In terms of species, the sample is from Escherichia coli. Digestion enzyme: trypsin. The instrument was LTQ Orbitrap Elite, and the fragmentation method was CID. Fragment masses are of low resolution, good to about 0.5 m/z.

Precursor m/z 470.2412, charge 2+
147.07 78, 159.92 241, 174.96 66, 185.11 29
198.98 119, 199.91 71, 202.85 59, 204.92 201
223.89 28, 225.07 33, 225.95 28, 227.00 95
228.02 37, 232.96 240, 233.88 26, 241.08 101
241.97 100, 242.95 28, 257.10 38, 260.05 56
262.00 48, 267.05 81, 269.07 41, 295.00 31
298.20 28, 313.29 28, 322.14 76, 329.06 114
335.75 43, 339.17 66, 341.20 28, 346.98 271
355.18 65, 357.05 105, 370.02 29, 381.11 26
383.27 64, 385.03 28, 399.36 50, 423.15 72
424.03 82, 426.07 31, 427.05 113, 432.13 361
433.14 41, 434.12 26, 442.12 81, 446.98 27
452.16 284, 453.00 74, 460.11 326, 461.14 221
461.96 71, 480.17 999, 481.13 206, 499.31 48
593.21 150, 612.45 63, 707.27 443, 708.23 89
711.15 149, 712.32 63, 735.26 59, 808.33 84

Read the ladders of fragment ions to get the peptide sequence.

The 2+ precursor at m/z 470.2412 corresponds to a neutral mass of 938.468 Da.

y ladder (C-terminus first), start = water + proton (19.018):
y1 174.96: +155.94 = R
y2 322.14: +147.18 = F
y3 423.15: +101.01 = T
y4 480.17: +57.02 = G
y5 593.21: +113.04 = L/I
y6 707.27: +114.06 = N
y7 808.33: +101.06 = T
Subtract the last y ion from the whole peptide (MH+): 131.15 = M

The b-ion series, read from the N-terminus, with a start of 1.007 (one proton):
b2 232.96: +231.95 = a mass that would fit M + T
b3 346.98: +114.02 = N
b4 460.11: +113.13 = L/I

This spectrum was matched to MTNIGTFR, which has a computed mass of 938.464 Da. These steps cannot tell L from I.

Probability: 0.99
Annotation: y1 174.96, y2 322.14, y3 423.15, y4 480.17, y5 593.21, y6 707.27, y7 808.33, b2 232.96, b3 346.98, b4 460.11, b3-H2O 329.06, b4-H2O 442.12, a2 204.92, a4 432.13, y4 isotope 481.13, y6 isotope 708.23